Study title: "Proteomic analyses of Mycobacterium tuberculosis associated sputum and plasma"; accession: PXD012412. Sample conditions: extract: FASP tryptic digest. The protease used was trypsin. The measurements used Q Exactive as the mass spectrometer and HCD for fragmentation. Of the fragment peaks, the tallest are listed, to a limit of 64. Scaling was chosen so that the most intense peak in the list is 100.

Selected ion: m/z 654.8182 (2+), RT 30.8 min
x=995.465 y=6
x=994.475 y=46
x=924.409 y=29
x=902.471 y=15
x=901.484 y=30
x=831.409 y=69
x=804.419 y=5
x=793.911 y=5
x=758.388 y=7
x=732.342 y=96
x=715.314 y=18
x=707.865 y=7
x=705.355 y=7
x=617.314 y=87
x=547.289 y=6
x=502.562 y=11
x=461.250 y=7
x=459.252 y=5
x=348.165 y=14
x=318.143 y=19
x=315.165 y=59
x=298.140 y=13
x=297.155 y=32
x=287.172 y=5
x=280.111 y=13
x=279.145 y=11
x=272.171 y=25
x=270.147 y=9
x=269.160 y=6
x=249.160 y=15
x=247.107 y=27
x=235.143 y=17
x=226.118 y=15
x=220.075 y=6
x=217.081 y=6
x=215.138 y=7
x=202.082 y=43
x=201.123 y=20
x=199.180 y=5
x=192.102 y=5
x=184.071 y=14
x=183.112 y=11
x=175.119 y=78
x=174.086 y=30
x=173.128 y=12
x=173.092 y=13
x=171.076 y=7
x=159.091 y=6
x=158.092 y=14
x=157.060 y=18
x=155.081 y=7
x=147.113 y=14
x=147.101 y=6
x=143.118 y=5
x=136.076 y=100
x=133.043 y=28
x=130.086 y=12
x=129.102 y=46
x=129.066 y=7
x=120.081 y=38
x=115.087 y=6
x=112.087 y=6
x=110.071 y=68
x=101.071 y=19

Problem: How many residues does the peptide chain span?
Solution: Residue count: 11.

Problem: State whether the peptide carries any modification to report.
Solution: Yes, it carries deamidation on N6.

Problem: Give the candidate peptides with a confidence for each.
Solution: NSLYVN(+0.98)GFTHR
Match probability: 0.99

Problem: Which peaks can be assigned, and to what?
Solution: Imm-H 110.071 | Imm-R-NH3 112.087 | Imm-F 120.081 | Imm-Y 136.076 | y1-NH3 158.092 | internal-SL-CO 173.128 | a2 174.086 | y1 175.119 | internal-SL-H2O 183.112 | b2-H2O 184.071 | internal-SL 201.123 | b2 202.082 | a3 287.172 | b3-H2O 297.155 | b3-NH3 298.140 | b3 315.165 | y5 617.314 | y6-NH3 715.314 | y6 732.342 | y7 831.409 | y8 994.475

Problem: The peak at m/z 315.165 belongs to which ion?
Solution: For m/z 315.165, the assignment is b3: the first 3 residues (NSL), charge 1+.

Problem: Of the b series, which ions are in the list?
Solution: b2 and b3.

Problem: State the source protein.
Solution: Mucin-16 (MUC16, Q8WXI7, Homo sapiens), residues 12184 to 12194.